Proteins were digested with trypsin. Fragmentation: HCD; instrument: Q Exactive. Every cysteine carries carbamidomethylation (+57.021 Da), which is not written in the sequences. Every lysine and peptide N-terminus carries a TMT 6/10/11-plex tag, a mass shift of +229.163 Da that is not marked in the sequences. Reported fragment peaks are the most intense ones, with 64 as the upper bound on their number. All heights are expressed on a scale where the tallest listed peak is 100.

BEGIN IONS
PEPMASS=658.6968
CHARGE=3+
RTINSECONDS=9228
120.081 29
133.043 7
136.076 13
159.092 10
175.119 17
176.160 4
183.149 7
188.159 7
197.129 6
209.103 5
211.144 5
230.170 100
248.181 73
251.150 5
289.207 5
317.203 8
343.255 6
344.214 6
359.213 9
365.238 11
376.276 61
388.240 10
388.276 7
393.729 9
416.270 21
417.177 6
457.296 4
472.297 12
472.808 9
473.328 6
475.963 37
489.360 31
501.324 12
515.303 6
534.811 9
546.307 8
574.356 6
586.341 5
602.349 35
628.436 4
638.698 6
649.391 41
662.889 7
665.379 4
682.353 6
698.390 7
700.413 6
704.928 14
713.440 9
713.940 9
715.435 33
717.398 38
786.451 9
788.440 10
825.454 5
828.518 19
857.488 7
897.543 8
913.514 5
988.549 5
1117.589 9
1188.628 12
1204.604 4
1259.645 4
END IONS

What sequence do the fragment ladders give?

Precursor neutral mass is 1973.069 Da (m/z 658.6968, charge state 3+).

The y ladder begins at 19.018 (water plus a proton) and is read from the C-terminus:
y1 376.276: +357.258 = K(+229.16)
y2 489.360: +113.084 = L/I
y3 649.391: +160.031 = C(+57.02)
y4 786.451: +137.060 = H
y5 857.488: +71.037 = A
y 1259.645: +402.157 = unidentified residues
MH+ minus the last y ion: 714.43 = unidentified residues

b ions in order from the N-terminus, measured from a proton (1.007):
b1 317.203: +316.196 = S with the terminal +229.16
b2 416.270: +99.067 = V
b3 602.349: +186.079 = W
b4 715.435: +113.086 = L/I
b5 828.518: +113.083 = L/I
b6 988.549: +160.031 = C(+57.02)
b7 1117.589: +129.040 = E
b8 1188.628: +71.039 = A

The assignment is SVWILCEAHCLK, and calculation gives its mass as 1973.063 Da. Telling L from I takes more than these masses.

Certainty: secure, 99%
Annotation:
| m/z | ion |
|---|---|
| 133.043 | imm. C(cam) |
| 159.092 | imm. W |
| 230.170 | tag ion |
| 289.207 | a1 |
| 317.203 | b1 |
| 376.276 | y1 |
| 388.276 | a2 |
| 393.729 | y4^2+ |
| 416.270 | b2 |
| 489.360 | y2 |
| 574.356 | a3 |
| 602.349 | b3 |
| 649.391 | y3 |
| 715.435 | b4 |
| 786.451 | y4 |
| 828.518 | b5 |
| 857.488 | y5 |
| 988.549 | b6 |
| 1117.589 | b7 |
| 1188.628 | b8 |
| 1259.645 | y8 |